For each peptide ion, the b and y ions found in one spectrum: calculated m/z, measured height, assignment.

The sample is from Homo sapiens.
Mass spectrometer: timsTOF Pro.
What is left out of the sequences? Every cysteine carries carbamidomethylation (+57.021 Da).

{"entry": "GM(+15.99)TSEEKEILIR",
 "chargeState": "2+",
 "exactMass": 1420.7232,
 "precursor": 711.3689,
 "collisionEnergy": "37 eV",
 "msms": [[401.287,100.0,"y3+"],[514.371,89.1,"y4+"],[643.414,61.7,"y5+"],[771.509,79.7,"y6+"],[900.551,81.2,"y7+"],[1029.594,60.9,"y8+"],[1116.626,17.2,"y9+"],[1217.674,68.8,"y10+"]]}

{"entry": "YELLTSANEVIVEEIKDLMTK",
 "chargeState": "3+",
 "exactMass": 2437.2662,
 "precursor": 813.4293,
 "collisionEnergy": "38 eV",
 "msms": [[293.113,62.4,"b2+"],[406.197,63.0,"b3+"],[519.281,72.1,"b4+"],[620.329,44.2,"b5+"],[960.503,100.0,"y17++"],[1017.045,47.4,"y18++"],[1021.484,21.4,"b9+"],[1073.587,49.3,"y19++"]]}

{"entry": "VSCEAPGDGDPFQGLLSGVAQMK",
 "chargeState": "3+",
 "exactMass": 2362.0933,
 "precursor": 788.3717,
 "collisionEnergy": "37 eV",
 "msms": [[278.153,60.5,"y2+"],[406.212,85.1,"y3+"],[417.231,15.8,"y8++"],[477.249,77.2,"y4+"],[547.218,100.0,"b5+"],[644.271,16.7,"b6+"],[720.371,71.9,"y7+"],[833.455,82.5,"y8+"],[908.949,40.4,"y18++"],[946.539,60.5,"y9+"],[988.368,71.0,"b10+"],[1003.560,36.8,"y10+"],[1132.520,57.9,"y22++"]]}

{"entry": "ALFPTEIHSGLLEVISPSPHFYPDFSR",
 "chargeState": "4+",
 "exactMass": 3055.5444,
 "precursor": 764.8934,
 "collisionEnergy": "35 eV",
 "msms": [[409.219,72.2,"y3+"],[583.275,82.8,"y9++"],[675.317,77.5,"y11++"],[704.877,67.5,"b13++"],[718.833,74.9,"y12++"],[775.375,68.2,"y13++"],[784.362,45.7,"y6+"],[824.910,56.9,"y14++"],[945.973,100.0,"y16++"],[1324.673,95.4,"b24++"],[1349.627,29.2,"y11+"],[1436.659,41.7,"y12+"]]}

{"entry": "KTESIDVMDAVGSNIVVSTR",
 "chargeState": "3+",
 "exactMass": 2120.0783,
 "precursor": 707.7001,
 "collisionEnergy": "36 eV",
 "msms": [[276.167,26.0,"y2+"],[359.193,44.8,"b3+"],[363.199,100.0,"y3+"],[462.267,89.5,"y4+"],[510.239,25.7,"b9++"],[516.296,30.4,"y10++"],[545.758,31.5,"b10++"],[559.309,18.2,"b5+"],[561.336,95.6,"y5+"],[595.292,31.2,"b11++"],[623.803,41.7,"b12++"],[667.319,35.4,"b13++"],[674.336,46.1,"b6+"],[674.420,25.1,"y6+"],[773.404,49.2,"b7+"],[780.882,28.4,"b15++"],[788.462,20.2,"y7+"],[875.495,47.0,"y8+"],[904.444,24.9,"b8+"],[932.516,75.4,"y9+"],[1019.471,26.8,"b9+"],[1031.584,24.0,"y10+"],[1090.509,37.0,"b10+"],[1102.621,18.8,"y11+"],[1189.577,22.1,"b11+"],[1217.648,16.0,"y12+"],[1246.598,13.0,"b12+"],[1333.630,27.3,"b13+"],[1447.673,10.5,"b14+"]]}

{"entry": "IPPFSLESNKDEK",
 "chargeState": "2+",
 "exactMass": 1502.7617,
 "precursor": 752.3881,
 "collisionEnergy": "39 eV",
 "msms": [[655.381,76.9,"b6+"],[849.395,69.2,"y7+"],[962.479,43.9,"y8+"],[1049.511,31.9,"y9+"],[1293.632,100.0,"y11+"]]}

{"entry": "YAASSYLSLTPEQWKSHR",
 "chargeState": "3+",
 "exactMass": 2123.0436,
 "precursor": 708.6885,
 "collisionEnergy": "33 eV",
 "msms": [[235.108,52.0,"b2+"],[306.145,63.6,"b3+"],[393.177,43.4,"b4+"],[399.210,82.7,"y3+"],[527.305,43.4,"y4+"],[534.273,100.0,"y8++"],[584.797,74.6,"y9++"],[641.339,56.1,"y10++"],[684.855,67.0,"y11++"],[713.384,63.6,"y5+"],[741.397,58.4,"y12++"],[822.928,53.8,"y13++"],[841.443,20.8,"y6+"],[866.444,43.9,"y14++"],[909.960,55.5,"y15++"],[945.479,28.9,"y16++"],[1067.538,21.4,"y8+"],[1368.702,21.4,"y11+"]]}

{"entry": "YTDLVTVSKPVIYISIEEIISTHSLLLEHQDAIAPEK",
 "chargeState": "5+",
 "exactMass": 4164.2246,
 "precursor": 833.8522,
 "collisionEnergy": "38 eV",
 "msms": [[265.118,44.6,"b2+"],[373.208,30.6,"y3+"],[493.229,54.5,"b4+"],[625.822,84.3,"y11++"],[628.366,57.9,"y6+"],[743.393,46.3,"y7+"],[792.414,94.2,"b7+"],[840.466,100.0,"b15++"],[871.452,75.2,"y8+"],[879.446,33.9,"b8+"],[944.992,62.0,"y17++"],[1001.534,64.5,"y18++"],[1008.511,90.1,"y9+"],[1058.076,61.1,"y19++"],[1122.597,67.8,"y20++"],[1137.553,32.2,"y10+"],[1187.118,96.7,"y21++"],[1203.662,55.4,"b11+"],[1316.746,30.6,"b12+"],[1345.220,38.8,"b24++"]]}

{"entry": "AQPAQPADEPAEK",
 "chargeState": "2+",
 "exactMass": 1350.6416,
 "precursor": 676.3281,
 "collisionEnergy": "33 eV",
 "msms": [[297.156,82.1,"b3+"],[444.245,64.2,"y4+"],[573.288,100.0,"y5+"],[688.315,84.0,"y6+"],[856.405,79.2,"y8+"],[984.463,78.3,"y9+"],[1152.553,77.3,"y11+"]]}

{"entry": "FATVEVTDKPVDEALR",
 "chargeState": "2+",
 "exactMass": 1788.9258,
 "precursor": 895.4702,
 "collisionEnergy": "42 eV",
 "msms": [[320.160,74.0,"b3+"],[419.229,40.3,"b4+"],[488.283,77.3,"y4+"],[548.271,54.7,"b5+"],[603.310,77.3,"y5+"],[647.340,30.9,"b6+"],[702.378,37.6,"y6+"],[748.388,40.9,"b7+"],[799.431,100.0,"y7+"],[863.415,58.0,"b8+"],[927.526,88.4,"y8+"],[991.509,30.9,"b9+"],[1042.553,36.5,"y9+"],[1143.600,91.7,"y10+"],[1242.669,76.8,"y11+"],[1302.658,37.0,"b12+"],[1371.711,25.4,"y12+"],[1470.780,5.0,"y13+"],[1571.828,22.1,"y14+"]]}

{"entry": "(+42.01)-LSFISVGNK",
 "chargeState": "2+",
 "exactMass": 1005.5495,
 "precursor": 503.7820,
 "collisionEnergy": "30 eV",
 "msms": [[261.156,35.0,"y2+"],[390.202,27.0,"b3+"],[504.278,30.8,"y5+"],[590.318,42.6,"b5+"],[617.362,54.0,"y6+"],[746.408,100.0,"b7+"]]}

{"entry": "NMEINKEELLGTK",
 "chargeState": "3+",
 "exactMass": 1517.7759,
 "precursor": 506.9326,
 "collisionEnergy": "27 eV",
 "msms": [[248.160,56.3,"y2+"],[375.133,71.8,"b3+"],[418.266,47.1,"y4+"],[516.290,66.1,"y9++"],[531.350,56.3,"y5+"],[572.832,19.5,"y10++"],[637.354,100.0,"y11++"],[660.393,48.3,"y6+"],[702.874,65.5,"y12++"],[789.435,29.3,"y7+"],[917.530,36.2,"y8+"]]}